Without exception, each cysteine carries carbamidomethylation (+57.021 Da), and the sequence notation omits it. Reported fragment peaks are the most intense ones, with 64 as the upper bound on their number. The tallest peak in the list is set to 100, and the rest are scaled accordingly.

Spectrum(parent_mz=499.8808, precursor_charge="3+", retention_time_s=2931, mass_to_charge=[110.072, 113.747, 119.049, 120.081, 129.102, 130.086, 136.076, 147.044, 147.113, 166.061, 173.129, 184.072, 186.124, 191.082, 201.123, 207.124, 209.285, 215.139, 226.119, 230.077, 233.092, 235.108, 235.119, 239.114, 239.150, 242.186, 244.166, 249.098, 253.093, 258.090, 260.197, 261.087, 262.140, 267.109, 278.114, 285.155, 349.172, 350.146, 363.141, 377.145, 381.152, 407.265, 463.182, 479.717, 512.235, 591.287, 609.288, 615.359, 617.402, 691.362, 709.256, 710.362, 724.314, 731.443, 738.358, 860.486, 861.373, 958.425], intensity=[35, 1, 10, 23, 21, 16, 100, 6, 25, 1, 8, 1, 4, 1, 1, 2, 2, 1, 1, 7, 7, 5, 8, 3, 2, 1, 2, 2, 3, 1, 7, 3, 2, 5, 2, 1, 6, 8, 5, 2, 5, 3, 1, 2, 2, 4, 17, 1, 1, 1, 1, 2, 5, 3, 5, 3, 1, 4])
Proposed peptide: YNDFPHDPYSDK, 99%
Mass error: -0.2 ppm | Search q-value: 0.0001 | Precursor neutral mass: 1496.621 Da
Peak assignments: y1 147.113, y2 262.140, y3 349.172, y4 512.235, y5 609.288, y6 724.314, y7 861.373, y8 958.425, y8²⁺ 479.717, b2 278.114, y1-H2O 129.102, y1-NH3 130.086, b2-NH3 261.087, int PH-CO 207.124, int ND 230.077, int PH 235.119, int HD 253.093, int PHD 350.146, int NDF 377.145, int DPYS 463.182, immonium H 110.072, immonium F 120.081, immonium Y 136.076

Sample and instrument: The proteins underwent trypsin digestion. What were the spectra measured on? Q Exactive.